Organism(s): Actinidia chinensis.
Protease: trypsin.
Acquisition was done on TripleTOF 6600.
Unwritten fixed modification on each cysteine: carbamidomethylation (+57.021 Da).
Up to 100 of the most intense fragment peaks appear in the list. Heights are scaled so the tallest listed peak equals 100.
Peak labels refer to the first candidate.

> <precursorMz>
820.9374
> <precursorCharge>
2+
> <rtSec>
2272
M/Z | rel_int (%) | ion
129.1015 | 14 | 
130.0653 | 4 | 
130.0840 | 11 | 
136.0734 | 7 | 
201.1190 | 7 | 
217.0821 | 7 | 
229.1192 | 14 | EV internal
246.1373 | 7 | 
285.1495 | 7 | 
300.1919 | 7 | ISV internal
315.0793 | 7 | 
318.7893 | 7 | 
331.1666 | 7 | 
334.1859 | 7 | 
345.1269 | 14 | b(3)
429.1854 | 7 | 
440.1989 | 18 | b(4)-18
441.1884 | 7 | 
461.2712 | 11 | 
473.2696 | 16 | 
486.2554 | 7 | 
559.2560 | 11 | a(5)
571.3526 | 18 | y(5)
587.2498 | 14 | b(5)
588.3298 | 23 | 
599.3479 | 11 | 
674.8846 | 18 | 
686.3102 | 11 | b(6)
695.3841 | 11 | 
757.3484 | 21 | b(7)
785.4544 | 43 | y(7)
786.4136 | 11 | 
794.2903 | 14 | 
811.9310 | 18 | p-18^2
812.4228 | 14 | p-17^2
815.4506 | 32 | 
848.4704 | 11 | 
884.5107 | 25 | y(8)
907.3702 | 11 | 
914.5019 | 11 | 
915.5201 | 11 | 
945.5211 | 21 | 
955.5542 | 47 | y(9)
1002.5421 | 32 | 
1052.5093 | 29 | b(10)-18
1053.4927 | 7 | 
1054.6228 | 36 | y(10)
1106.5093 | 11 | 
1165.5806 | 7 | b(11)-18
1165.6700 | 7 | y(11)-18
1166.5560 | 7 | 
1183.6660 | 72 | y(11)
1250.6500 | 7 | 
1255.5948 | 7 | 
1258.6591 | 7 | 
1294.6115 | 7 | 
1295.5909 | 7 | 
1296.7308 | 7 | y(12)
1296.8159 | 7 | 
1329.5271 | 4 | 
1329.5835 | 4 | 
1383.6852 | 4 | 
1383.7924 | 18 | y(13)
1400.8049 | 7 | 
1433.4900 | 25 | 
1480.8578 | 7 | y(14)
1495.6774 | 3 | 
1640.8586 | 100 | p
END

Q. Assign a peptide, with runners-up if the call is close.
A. CPSIEVAVVDISVPR
P(correct): 99%

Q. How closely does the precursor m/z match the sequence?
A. The calculated m/z comes out at 820.9374, for an error of -0.1 ppm.

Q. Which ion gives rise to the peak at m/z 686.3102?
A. The peak at m/z 686.3102 is assigned to b(6), which represents the first 6 residues (CPSIEV), charge 1+.

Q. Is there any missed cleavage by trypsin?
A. No missed sites.